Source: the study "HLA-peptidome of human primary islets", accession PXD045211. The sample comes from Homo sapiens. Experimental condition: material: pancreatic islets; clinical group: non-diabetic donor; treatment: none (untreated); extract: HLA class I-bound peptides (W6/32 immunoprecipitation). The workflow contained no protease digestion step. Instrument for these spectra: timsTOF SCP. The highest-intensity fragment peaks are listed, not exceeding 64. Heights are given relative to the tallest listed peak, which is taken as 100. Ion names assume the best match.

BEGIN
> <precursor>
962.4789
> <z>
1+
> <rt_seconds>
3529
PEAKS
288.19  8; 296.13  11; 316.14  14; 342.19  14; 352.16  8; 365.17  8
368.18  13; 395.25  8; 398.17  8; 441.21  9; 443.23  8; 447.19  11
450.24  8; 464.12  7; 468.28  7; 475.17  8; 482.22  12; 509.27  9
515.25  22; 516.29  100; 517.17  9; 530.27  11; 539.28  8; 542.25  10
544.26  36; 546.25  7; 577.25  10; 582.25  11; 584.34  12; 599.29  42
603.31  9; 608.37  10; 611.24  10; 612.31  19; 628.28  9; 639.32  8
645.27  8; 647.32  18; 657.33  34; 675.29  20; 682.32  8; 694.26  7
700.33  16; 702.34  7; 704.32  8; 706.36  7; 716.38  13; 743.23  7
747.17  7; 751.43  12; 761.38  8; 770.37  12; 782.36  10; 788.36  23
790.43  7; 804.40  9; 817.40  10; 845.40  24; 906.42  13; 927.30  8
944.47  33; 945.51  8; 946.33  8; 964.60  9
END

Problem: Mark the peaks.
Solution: 288.19 [y3] | 316.14 [internal-SPM] | 342.19 [internal-PML] | 447.19 [b4] | 516.29 [y5] | 544.26 [b5] | 603.31 [y6] | 675.29 [b6] | 700.33 [y7-H2O] | 770.37 [b7-H2O] | 788.36 [b7] | 817.40 [a8] | 845.40 [b8] | 944.47 [prec-H2O]

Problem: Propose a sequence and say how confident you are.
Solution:
1. MLDSPMLGV (confidence 0.99)

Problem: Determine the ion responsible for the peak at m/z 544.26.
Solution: The peak at m/z 544.26 is assigned to b5, which represents the first 5 residues (MLDSP), charge 1+.

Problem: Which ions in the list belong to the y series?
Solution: y3, y5 and y6.